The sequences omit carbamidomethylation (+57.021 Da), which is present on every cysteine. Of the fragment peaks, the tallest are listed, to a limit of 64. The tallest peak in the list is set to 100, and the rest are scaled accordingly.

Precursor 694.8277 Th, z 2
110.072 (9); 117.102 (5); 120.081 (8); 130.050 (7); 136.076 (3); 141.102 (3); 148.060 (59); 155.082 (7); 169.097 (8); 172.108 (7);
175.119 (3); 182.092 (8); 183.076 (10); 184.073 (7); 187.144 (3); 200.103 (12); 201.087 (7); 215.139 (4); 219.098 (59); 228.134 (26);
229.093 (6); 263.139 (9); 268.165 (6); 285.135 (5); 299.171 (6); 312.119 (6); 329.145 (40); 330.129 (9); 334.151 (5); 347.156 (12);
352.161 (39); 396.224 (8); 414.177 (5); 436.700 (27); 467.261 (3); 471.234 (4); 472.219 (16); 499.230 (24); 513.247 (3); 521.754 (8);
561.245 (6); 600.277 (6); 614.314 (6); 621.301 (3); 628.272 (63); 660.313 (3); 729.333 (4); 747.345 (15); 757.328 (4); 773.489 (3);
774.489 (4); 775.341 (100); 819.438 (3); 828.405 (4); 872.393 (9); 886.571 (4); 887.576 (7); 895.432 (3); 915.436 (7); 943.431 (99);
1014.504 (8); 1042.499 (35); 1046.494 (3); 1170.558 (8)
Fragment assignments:
b6 775.341
b8 943.431
b5 628.272
y2 219.098
y1 148.060
y3-H2O 329.145
b3 352.161
b9 1042.499
b7++ 436.700
internal VQ 228.134
b4 499.230
b8++ 472.219
a6 747.345
y3 347.156
internal QA 200.103
b7 872.393
Imm-H 110.072
y3-NH3 330.129
b9++ 521.754
internal PAVQ 396.224
a9 1014.504
internal PA 169.097
b10 1170.558
Imm-F 120.081
internal QA-CO 172.108
y2-H2O 201.087
y1-H2O 130.050
a8 915.436
internal HFEF 561.245
y6 614.314
internal PAV 268.165
a5 600.277
internal AVQ 299.171
internal HF 285.135
b3-H2O 334.151
internal HFE 414.177
b6-H2O 757.328
a4 471.234
b11++ 621.301
internal VHFE 513.247
internal PAVQA 467.261
internal PA-CO 141.102
Matches:
1) DVHFEFPAVQAE (0.99)
Molecular formula: C64H89N15O20; Calculated mass: 1387.6408 Da; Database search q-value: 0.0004; Species: Phaffia rhodozyma; Precursor neutral mass: 1387.641 Da

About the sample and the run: The sample was obtained from Phaffia rhodozyma. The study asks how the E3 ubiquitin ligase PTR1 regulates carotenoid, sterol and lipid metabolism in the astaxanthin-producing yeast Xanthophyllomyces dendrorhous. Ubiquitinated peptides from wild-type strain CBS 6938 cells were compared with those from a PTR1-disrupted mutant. Cleaved with trypsin. Measured on Q Exactive HF-X (HCD).